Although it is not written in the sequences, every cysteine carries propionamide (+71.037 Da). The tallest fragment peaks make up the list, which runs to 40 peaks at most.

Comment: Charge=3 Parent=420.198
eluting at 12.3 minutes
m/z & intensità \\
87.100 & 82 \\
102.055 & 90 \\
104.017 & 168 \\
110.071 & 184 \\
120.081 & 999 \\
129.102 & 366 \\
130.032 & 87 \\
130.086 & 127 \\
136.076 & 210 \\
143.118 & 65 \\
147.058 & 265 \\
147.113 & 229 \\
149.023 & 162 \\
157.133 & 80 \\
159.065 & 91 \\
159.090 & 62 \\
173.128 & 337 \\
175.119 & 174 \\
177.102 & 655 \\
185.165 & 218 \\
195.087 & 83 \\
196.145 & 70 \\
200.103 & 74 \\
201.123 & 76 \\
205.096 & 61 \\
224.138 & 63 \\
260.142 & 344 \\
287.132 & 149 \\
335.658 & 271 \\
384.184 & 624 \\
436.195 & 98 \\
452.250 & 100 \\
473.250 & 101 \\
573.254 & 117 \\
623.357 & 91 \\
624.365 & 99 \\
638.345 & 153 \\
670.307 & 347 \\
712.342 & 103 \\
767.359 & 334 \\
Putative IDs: {"GFCLPPHCSR": 0.99}
Mods: only the fixed ones | Chemical formula: C54H83N17O14S2 | Calculated monoisotopic mass: 1257.5747 Da | Explained intensity: 50% | Bonds covered: 6 of 9 | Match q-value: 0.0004 | Protein: Creatine kinase B-type (CKB, P12277) | Position in protein: 139-148 | Taxon: Homo sapiens | Precursor neutral mass: 1257.572 Da | Residues whose order the peaks leave open: G1-F2, C3-L4, C8-S9
Fragment ions:
immonium H 110.071
immonium F 120.081
y1 175.119
a2 177.102
b2 205.096
y4^2 287.132
y5^2 335.658
y6^2 384.184
y3 436.195
y4 573.254
y5 670.307
y6 767.359

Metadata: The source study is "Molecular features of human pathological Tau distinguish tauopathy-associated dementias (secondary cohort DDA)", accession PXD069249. The sample is from Homo sapiens. Sample details: material: brain tissue, Brodmann area 39; extract: sarkosyl-insoluble fraction; clinical group: progressive supranuclear palsy. enzyme=trypsin. The instrument was Q Exactive HF, and the fragmentation method was HCD.